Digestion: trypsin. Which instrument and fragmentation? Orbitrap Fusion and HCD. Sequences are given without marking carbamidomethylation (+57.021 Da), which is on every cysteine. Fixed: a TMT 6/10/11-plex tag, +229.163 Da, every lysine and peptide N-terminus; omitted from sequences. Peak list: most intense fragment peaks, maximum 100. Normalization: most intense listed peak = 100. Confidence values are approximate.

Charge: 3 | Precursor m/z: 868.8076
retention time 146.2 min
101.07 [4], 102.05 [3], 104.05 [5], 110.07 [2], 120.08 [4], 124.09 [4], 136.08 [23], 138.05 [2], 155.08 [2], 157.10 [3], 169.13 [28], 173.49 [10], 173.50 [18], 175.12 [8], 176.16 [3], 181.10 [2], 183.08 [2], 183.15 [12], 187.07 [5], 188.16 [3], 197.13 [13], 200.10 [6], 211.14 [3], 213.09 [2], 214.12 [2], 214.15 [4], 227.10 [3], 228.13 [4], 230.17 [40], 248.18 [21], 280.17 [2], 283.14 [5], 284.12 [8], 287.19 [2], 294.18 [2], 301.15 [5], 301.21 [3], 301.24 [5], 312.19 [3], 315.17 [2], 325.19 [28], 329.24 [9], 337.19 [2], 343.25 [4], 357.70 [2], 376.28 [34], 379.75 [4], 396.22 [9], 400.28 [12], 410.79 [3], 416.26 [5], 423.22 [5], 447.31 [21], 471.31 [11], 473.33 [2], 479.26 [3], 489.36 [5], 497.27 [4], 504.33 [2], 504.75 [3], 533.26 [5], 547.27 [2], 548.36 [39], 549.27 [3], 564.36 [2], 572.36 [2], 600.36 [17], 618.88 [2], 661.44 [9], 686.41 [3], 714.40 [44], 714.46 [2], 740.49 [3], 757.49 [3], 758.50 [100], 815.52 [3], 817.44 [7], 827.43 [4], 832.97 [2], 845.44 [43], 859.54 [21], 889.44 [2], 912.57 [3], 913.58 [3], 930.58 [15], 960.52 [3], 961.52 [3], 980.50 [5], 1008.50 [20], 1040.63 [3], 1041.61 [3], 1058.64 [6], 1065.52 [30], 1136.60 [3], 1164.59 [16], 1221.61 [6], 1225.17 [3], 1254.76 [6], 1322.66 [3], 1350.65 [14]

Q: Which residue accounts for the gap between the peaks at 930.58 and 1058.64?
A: The gap amounts to 128.06; the matching residue is glutamine (Q) at residue mass 128.06.

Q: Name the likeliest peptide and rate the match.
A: VAAENMYGVGEPVQATPITAK
Certainty: confident

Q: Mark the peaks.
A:
m/z 376.28: y1
m/z 447.31: y2
m/z 548.36: y3
m/z 661.44: y4
m/z 758.50: y5
m/z 379.75: y5^2+
m/z 859.54: y6
m/z 930.58: y7
m/z 1058.64: y8
m/z 1254.76: y10
m/z 329.24: b1
m/z 400.28: b2
m/z 471.31: b3
m/z 600.36: b4
m/z 714.40: b5
m/z 845.44: b6
m/z 1008.50: b7
m/z 1065.52: b8
m/z 1164.59: b9
m/z 1221.61: b10
m/z 1350.65: b11
m/z 740.49: y5-H2O
m/z 912.57: y7-H2O
m/z 1040.63: y8-H2O
m/z 1041.61: y8-NH3
m/z 618.88: y10-H2O^2+
m/z 827.43: b6-H2O
m/z 301.24: a1
m/z 572.36: a4
m/z 686.41: a5
m/z 817.44: a6
m/z 980.50: a7
m/z 1136.60: a9
m/z 1322.66: a11
m/z 157.10: int(GV)
m/z 169.13: int(PV-CO)
m/z 183.15: int(PI-CO)
m/z 187.07: int(GE)
m/z 197.13: int(PV)
m/z 200.10: int(QA)
m/z 211.14: int(PI)
m/z 214.12: int(GVG)
m/z 227.10: int(EP)
m/z 228.13: int(VQ)
m/z 283.14: int(QAT-H2O)
m/z 284.12: int(GEP)
m/z 294.18: int(TPI-H2O)
m/z 301.15: int(QAT)
m/z 312.19: int(TPI)
m/z 325.19: int(PVQ)
m/z 396.22: int(PVQA)
m/z 497.27: int(PVQAT)
m/z 101.07: Q immonium
m/z 102.05: E immonium
m/z 104.05: M immonium
m/z 136.08: Y immonium
m/z 230.17: whole tag